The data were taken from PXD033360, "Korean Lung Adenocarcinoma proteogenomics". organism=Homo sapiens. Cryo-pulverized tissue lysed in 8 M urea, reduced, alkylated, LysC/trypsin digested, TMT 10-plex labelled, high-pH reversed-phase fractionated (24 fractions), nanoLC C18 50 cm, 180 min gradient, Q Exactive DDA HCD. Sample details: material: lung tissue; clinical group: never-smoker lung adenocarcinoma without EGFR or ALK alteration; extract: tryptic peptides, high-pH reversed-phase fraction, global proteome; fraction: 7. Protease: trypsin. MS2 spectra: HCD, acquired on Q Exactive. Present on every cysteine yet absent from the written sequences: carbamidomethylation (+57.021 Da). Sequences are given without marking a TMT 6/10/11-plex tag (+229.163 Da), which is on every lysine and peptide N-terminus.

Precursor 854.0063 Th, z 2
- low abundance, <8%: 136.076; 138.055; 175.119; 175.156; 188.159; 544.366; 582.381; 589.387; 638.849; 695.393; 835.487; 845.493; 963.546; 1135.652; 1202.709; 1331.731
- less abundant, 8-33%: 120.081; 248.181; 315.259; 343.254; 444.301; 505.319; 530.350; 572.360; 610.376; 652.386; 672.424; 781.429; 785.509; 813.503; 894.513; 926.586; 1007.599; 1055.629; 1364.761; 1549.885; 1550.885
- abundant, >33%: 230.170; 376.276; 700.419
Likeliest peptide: LTQQLIEFEK (0.99)
Molecular formula: C73[13C]8H133N15[15N]2O22
Error: -2.3 ppm
Share of listed intensity explained: 76%
Protein match: Dynamin-binding protein (DNMBP, Q6XZF7)
Protein positions: 552-561
Observed mass: 1705.998 Da
Order not fixed by the main ion series: none
Interpreted peaks: immonium F = 120.081, tag ion = 230.170, a1 = 315.259, b1 = 343.254, y1 = 376.276, b2 = 444.301, y2 = 505.319, a3 = 544.366, b3 = 572.360, y3 = 652.386, a4 = 672.424, b4 = 700.419, y4 = 781.429, a5 = 785.509, b5 = 813.503, p-NH3^2 = 845.493, y5 = 894.513, b6 = 926.586, y6 = 1007.599, b7 = 1055.629, y7 = 1135.652, b9 = 1331.731, y9 = 1364.761